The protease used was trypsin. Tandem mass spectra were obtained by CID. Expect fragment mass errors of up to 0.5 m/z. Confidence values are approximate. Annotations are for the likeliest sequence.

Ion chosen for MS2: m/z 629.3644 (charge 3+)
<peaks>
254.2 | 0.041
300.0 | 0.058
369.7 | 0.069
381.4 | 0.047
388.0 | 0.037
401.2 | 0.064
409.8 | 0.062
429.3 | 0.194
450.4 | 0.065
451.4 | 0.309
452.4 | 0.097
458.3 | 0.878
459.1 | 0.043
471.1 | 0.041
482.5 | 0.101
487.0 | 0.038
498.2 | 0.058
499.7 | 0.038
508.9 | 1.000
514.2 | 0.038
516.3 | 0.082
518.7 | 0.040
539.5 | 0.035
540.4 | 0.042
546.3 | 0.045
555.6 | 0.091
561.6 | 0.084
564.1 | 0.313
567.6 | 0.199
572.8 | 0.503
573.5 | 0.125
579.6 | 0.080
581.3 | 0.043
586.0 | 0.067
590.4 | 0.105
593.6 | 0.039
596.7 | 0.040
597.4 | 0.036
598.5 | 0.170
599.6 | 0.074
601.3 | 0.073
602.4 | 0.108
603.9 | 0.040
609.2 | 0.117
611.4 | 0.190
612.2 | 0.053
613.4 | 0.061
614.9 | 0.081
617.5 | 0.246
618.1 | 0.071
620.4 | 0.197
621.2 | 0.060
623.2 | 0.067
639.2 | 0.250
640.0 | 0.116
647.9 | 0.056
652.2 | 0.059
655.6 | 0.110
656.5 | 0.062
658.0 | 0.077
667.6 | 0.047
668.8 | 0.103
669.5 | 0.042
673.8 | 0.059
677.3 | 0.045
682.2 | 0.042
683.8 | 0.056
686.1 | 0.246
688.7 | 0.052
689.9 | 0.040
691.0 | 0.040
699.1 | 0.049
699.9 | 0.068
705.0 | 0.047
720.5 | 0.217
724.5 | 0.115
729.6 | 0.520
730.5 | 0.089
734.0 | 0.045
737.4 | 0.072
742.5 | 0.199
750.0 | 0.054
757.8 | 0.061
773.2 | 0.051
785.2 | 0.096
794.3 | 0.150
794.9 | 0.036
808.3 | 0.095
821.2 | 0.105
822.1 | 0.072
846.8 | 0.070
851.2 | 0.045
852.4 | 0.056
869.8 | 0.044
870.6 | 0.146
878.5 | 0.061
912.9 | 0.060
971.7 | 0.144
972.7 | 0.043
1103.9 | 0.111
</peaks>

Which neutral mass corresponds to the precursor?
The calculation (m/z − 1.00728) × 3 returns 1885.071 Da.

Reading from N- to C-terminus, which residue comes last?
Arginine, R.

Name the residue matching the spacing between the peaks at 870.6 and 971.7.
Taking the difference yields 101.1, in agreement with threonine (T), residue mass 101.0.

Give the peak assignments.
508.9  y7++
572.8  y8++
686.1  y10++
729.6  y11++
794.3  y12++
567.6  y13+++
429.3  b4
516.3  b5
742.5  b7
870.6  b8
971.7  b9
808.3  b13++
720.5  y11-H2O++
785.2  y12-H2O++
611.4  b6-H2O
724.5  b7-H2O
612.2  b6-H2O iso1
972.7  b9 iso1

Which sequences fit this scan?
ADLESLLQTPGGK[TMTpro]PR [secure]

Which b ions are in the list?
b4, b5, b7, b8, b9 and b13.

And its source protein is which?
Condensin-2 complex subunit G2 (NCAPG2, Q86XI2), residues 797 to 811.

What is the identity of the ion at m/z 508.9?
mz=508.9; ion=y7++; description=the last 7 residues (TPGGKPR), charge 2+

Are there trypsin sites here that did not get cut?
Count: 0.